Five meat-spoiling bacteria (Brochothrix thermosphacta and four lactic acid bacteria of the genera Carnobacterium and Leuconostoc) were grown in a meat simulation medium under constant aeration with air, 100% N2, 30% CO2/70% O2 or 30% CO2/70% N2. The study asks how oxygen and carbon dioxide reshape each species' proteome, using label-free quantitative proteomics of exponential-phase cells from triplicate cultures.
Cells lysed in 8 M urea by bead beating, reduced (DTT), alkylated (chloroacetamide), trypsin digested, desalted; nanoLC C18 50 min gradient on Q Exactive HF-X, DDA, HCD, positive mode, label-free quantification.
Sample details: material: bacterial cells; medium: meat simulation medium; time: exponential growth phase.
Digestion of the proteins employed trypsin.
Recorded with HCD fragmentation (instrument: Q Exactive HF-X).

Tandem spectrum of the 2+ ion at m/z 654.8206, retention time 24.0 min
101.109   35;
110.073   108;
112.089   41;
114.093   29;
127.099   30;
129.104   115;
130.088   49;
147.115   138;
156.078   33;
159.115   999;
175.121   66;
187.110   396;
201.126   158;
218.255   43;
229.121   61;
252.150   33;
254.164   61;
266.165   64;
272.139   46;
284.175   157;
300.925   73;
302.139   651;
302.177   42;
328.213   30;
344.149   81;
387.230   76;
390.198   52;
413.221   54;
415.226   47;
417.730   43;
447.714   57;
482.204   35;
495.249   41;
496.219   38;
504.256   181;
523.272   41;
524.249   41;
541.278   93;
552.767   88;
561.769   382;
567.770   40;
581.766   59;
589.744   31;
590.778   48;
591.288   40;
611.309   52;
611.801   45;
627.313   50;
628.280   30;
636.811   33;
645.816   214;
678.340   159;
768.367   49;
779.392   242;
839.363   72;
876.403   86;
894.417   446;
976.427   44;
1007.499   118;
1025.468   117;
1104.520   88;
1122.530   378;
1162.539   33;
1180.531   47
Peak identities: immonium K (101.109); immonium H (110.073); y1-H2O (129.104); y1-NH3 (130.088); y1 (147.115); a2 (159.115); b2 (187.110); int DI-CO (201.126); int DI (229.121); y2-H2O (266.165); y2 (284.175); b3 (302.139); int DID (344.149); a4 (387.230); y6 2+ (390.198); y3 (413.221); b4 (415.226); y7 2+ (447.714); int DTHQ (482.204); y8-H2O 2+ (495.249); int THQE (496.219); y8 2+ (504.256); y4-H2O (523.272); y4-NH3 (524.249); y4 (541.278); y9-H2O 2+ (552.767); y9 2+ (561.769); b10 2+ (581.766); y10 2+ (611.309); precursor-H2O 2+ (645.816); y5 (678.340); b7 (768.367); y6 (779.392); y7-H2O (876.403); y7 (894.417); y8 (1007.499); b9 (1025.468); y9-H2O (1104.520); y9 (1122.530); b10 (1162.539)
Call: SVDIDTHQEHK
Probability correct: 99%
Precursor mass error: +12.3 ppm